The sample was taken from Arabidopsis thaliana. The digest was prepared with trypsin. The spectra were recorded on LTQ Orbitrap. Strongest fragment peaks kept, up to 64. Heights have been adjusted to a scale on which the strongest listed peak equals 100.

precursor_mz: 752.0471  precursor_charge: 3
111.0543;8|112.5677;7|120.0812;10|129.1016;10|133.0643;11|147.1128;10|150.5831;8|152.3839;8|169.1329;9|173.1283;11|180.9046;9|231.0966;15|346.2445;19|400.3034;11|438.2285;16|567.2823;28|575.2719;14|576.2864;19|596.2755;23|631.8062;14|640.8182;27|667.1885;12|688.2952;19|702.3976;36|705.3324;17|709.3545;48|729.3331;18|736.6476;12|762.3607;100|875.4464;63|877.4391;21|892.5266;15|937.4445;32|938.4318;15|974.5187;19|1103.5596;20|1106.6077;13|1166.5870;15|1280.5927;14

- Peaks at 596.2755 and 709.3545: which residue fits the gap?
  The match is leucine or isoleucine (L/I): gap 113.0790, residue mass 113.0841.

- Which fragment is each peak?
  y(1) (147.1128), y(3) (346.2445), y(6) (705.3324), y(7) (762.3607), y(8) (875.4464), y(8)^2 (438.2285), y(9) (974.5187), y(10) (1103.5596), b(5) (596.2755), b(6) (709.3545), b(8) (937.4445), b(10)^2 (576.2864), b(11)^2 (640.8182), y(1)-18 (129.1016), b(10)-18^2 (567.2823), b(11)-18^2 (631.8062), internal TE (231.0966)

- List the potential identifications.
  LTEDHIPMLTEVLGDEDKAK
Certainty: firm